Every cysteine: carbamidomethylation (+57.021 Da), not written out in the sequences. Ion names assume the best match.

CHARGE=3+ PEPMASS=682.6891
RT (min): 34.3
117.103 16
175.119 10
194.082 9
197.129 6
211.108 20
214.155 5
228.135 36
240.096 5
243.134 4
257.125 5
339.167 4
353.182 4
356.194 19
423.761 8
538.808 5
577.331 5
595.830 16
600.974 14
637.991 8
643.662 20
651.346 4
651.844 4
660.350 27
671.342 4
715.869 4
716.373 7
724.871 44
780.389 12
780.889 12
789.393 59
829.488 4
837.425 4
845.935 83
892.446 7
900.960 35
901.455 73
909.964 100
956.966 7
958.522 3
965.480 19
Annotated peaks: y1 (175.12), b2-NH3 (211.11), b2 (228.14), LE internal (243.13), QQ internal (257.13), b3-NH3 (339.17), b3 (356.19), y7^2+ (423.76), y9^2+ (538.81), y5 (577.33), y10^2+ (595.83), y11-H2O^2+ (651.35), y11-H2O^2+ isotope (651.84), y11^2+ (660.35), y12-H2O^2+ (715.87), y12-H2O^2+ isotope (716.37), y12^2+ (724.87), y13-H2O^2+ (780.39), y13-H2O^2+ isotope (780.89), y13^2+ (789.39), y7-NH3 (829.49), y14-NH3^2+ (837.43), y14^2+ (845.94), y15-H2O^2+ (900.96), y15-NH3^2+ (901.46), y15^2+ (909.96), y16-NH3^2+ (965.48)
Best hit: VQQLEEENTELRTTVTR [0.99]
PTMs: none | Elemental formula: C84H144N26O33 | Theoretical neutral mass: 2045.0389 Da | Protein match: Rab11 family-interacting protein 4 (RAB11FIP4, Q86YS3) | Protein positions: 426-442 | Organism: Homo sapiens

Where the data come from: Source species: Homo sapiens. Digestion was done with trypsin. The peptide ions were fragmented by HCD.